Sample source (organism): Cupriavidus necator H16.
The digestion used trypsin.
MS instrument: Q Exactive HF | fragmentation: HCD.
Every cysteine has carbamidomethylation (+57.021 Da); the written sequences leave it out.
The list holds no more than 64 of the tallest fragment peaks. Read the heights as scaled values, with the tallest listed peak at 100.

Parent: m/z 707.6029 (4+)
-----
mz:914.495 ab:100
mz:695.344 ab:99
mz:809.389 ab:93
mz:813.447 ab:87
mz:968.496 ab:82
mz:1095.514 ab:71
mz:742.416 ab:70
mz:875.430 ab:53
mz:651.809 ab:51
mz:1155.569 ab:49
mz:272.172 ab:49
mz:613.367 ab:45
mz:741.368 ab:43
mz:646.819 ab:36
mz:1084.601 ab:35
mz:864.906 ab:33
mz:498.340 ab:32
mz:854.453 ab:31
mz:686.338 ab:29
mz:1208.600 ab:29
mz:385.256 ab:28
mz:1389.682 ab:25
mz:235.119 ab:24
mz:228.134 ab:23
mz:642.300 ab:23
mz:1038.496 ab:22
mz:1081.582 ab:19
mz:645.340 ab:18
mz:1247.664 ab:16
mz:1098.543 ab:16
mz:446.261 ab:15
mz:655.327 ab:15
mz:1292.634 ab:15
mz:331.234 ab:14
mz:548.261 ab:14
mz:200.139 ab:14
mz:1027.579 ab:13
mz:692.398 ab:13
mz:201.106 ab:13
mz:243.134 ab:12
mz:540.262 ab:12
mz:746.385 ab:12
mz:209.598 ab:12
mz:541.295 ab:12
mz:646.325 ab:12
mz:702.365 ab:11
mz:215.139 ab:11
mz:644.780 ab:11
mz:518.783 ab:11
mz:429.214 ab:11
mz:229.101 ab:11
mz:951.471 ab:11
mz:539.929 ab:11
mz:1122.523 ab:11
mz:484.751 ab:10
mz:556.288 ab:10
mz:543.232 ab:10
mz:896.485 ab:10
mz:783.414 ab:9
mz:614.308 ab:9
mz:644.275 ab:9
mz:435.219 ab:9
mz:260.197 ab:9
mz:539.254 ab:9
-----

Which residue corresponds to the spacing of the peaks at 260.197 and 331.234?
Spacing 71.037 -> alanine (A), residue mass 71.037.

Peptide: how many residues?
The peptide is 26 residues long.

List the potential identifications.
GQYGHVVLNLEPMPHGGGYEFVDAIK (prob. 99%)

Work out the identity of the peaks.
260.197 y2, 331.234 y3, 446.261 y4, 692.398 y6, 1098.543 y10, 1155.569 y11, 1292.634 y12, 646.819 y12(2+), 1389.682 y13, 695.344 y13(2+), 809.389 y15(2+), 539.929 y15(3+), 543.232 b5, 642.300 b6, 741.368 b7, 854.453 b8, 968.496 b9, 484.751 b9(2+), 1081.582 b10, 541.295 b10(2+), 686.338 y13-H2O(2+), 864.906 y16-H2O(2+), 951.471 b9-NH3, 645.340 b12-H2O(2+), 614.308 a6, 200.139 int LN-CO, 201.106 int PM-CO, 215.139 int LE-CO, 228.134 int LN, 229.101 int PM, 235.119 int PH, 243.134 int LE, 539.254 int YEFV, 540.262 y15(3+) isotope
Another precursor seems to contribute: IRDLM[+15.9949]TEYGLTAEDILPR, 3+, precursor 708.03. Ions: 272.172 y2, 385.256 y3, 498.340 y4, 613.367 y5, 746.385 b6, 813.447 y7, 875.430 b7, 914.495 y8, 1027.579 y9, 1038.496 b8, 1084.601 y10, 1095.514 b9, 1208.600 b10, 1247.664 y11